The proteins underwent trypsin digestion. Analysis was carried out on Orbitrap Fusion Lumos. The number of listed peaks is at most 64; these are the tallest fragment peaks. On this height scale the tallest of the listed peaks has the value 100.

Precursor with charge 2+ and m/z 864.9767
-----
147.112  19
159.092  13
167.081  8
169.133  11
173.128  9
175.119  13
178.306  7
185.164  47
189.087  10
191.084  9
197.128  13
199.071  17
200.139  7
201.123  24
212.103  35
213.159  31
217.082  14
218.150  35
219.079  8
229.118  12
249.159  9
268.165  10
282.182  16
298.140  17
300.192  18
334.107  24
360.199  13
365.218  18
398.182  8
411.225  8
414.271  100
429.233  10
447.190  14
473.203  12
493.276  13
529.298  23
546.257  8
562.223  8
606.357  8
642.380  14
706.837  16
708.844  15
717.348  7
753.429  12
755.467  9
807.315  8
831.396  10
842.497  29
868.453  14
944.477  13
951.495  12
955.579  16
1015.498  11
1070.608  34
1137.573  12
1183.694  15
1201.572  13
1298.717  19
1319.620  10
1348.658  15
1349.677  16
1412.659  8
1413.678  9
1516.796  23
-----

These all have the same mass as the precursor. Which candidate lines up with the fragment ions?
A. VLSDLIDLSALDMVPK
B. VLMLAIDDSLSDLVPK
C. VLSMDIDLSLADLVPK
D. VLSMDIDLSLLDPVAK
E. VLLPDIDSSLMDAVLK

Answer: D

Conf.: very high
Matched peaks:
147.112: y1+
169.133: PV-CO internal
185.164: a2+
191.084: SM-CO internal
197.128: PV internal
200.139: y2-H2O+
201.123: y2-NH3+
213.159: b2+
218.150: y2+
219.079: SM internal
229.118: DI internal
268.165: PVA internal
282.182: b3-H2O+
300.192: b3+
334.107: SMD internal
414.271: y4+
429.233: IDLS internal
447.190: LSMD internal
529.298: y5+
546.257: b5+
642.380: y6+
755.467: y7+
842.497: y8+
955.579: y9+
1070.608: y10+
1183.694: y11+
1298.717: y12+
1516.796: y14+